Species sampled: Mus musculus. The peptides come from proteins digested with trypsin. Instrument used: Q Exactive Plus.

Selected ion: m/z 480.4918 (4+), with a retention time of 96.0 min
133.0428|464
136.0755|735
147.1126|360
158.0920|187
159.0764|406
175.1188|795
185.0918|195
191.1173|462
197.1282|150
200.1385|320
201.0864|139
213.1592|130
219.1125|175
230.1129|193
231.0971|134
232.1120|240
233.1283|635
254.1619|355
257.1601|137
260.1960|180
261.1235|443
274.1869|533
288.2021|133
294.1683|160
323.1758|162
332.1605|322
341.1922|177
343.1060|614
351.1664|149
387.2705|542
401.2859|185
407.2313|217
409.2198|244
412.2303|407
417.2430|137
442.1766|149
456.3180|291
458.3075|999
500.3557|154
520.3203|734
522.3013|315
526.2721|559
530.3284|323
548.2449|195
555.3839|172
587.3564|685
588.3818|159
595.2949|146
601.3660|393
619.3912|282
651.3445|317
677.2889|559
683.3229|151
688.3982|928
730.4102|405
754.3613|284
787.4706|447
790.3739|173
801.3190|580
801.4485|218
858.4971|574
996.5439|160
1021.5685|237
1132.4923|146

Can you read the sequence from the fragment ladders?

The precursor sits at m/z 480.4918 with charge 4+, so the neutral mass is 1917.938 Da.

y series | from C-terminus | start H2O + H+ (19.018):
y1 175.1188: +156.1010 = R
y2 274.1869: +99.0681 = V
y3 387.2705: +113.0836 = L/I
y4 458.3075: +71.0370 = A
y5 587.3564: +129.0489 = E
y6 688.3982: +101.0418 = T
y7 787.4706: +99.0724 = V
y8 858.4971: +71.0265 = A
y9 1021.5685: +163.0714 = Y
Final y -> MH+: 897.38 = unidentified residues

Series: b; read from: N-terminus; start: a proton (1.007):
b2 254.1619: +253.1546 = a gap, perhaps P + R
b3 341.1922: +87.0303 = S
b4 412.2303: +71.0381 = A
b5 526.2721: +114.0418 = N
b? 1132.4923: +606.2202 = unidentified residues

The complement of y 1021.5685 lies 372.11 from b 526.2721: unidentified residues

Combined: [253.1546 Da]SAN[372.11 Da]YAVTEALVR. These steps give only the mass of each gap. L is written for L/I.

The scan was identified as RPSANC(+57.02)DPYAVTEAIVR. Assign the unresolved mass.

Gap 253.1546 -> RP (253.154)
Gap 372.11 -> C(+57.02)DP (372.110)
Total: 1917.937 Da calculated, 1917.938 Da from the precursor.

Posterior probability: 0.99
Ion assignments: y1 +R (175.12); y2 +V (274.19); y3 +I (387.27); y4 +A (458.31); y5 +E (587.36); y6 +T (688.40); y7 +V (787.47); y8 +A (858.50); y9 +Y (1021.57); y13++ (754.36); b2 +RP (254.16); b3 +S (341.19); b4 +A (412.23); b5 +N (526.27); b10 (1132.49); y1-NH3 (158.09); y2-NH3 (257.16); int. SA (159.08); int. PS (185.09); int. EA (201.09); int. IV (213.16); int. TE (231.10); int. PY-CO (233.13); int. PY (261.12); int. PYA (332.16); immonium C(cam) (133.04); immonium Y (136.08)